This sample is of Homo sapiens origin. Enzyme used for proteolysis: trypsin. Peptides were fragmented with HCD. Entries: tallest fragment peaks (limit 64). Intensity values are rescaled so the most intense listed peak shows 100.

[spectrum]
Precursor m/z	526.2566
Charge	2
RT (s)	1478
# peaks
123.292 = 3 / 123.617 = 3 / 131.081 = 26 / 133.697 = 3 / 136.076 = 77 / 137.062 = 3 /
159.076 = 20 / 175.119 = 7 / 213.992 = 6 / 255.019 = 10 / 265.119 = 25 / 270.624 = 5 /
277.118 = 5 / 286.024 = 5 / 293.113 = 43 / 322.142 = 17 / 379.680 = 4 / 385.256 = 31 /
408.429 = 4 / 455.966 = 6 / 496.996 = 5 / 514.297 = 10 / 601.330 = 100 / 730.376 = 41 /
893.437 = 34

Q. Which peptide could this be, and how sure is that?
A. SAYESQ(deam)PIR (prob. 99%)

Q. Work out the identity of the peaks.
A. y5 (601.330), imm. Y (136.076), internal YE (293.113), y6 (730.376), y7 (893.437), y3 (385.256), a2 (131.081), internal YE-CO (265.119), b2 (159.076), b3 (322.142), y4 (514.297), y1 (175.119)

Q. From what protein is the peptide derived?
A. Small ribosomal subunit protein mS39 (PTCD3, Q96EY7), residues 557 to 565.

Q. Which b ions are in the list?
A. b2 and b3.

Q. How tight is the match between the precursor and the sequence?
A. Compared with the calculated m/z (526.2564), the error amounts to +0.4 ppm.

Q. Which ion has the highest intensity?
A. The signal at m/z 601.330 corresponds to y5, namely the last 5 residues (SQPIR), charge 1+.